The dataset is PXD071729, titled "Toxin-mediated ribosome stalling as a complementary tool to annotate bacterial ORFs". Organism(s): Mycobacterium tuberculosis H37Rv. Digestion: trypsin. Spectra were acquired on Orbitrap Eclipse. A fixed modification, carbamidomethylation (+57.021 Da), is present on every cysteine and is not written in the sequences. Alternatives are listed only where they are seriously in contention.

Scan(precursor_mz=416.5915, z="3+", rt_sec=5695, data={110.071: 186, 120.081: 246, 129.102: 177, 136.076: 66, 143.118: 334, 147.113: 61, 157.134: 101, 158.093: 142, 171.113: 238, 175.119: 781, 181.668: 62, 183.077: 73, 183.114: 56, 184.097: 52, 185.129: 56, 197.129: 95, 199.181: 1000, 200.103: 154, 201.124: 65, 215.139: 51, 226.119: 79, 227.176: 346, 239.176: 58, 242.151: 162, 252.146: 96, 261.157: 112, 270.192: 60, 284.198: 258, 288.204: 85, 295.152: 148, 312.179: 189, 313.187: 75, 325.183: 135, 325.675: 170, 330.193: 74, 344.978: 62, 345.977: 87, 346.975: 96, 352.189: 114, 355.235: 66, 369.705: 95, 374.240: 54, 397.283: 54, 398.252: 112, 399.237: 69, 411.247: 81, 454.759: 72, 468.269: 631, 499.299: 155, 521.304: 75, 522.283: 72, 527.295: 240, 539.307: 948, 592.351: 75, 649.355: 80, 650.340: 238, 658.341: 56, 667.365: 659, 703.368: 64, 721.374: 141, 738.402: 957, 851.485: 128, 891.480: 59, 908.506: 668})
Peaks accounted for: y1 +R 175.119, y2 +H 312.179, y3 +V 411.247, y4 +G 468.269, y5 +A 539.307, y6 +Q 667.365, y7 +A 738.402, y7(2+) 369.705, y8 +L 851.485, y9 +G 908.506, y9(2+) 454.759, b2 +IL 227.176, b4 +IG 397.283, y1-NH3 158.093, y2-NH3 295.152, y5-NH3 522.283, y6-NH3 650.340, y6-NH3(2+) 325.675, y7-NH3 721.374, y9-NH3 891.480, a2 199.181, internal-IG-CO 143.118, internal-LA-CO 157.134, internal-IG 171.113, internal-LA 185.129, internal-AQ 200.103, internal-GLA 242.151, internal-LIG 284.198, internal-LAQ 313.187, internal-IGLA 355.235, imm(H) 110.071
Matches:
1) ILIGLAQAGVHR - secure, 99%
PTMs: none; Elemental formula: C56H98N18O14; Monoisotopic mass: 1246.7510 Da; Error: +1.3 ppm; Matched intensity: 75%; Backbone bonds with an ion: 10 of 11; Observed mass: 1246.753 Da; Residues the ladder does not order: none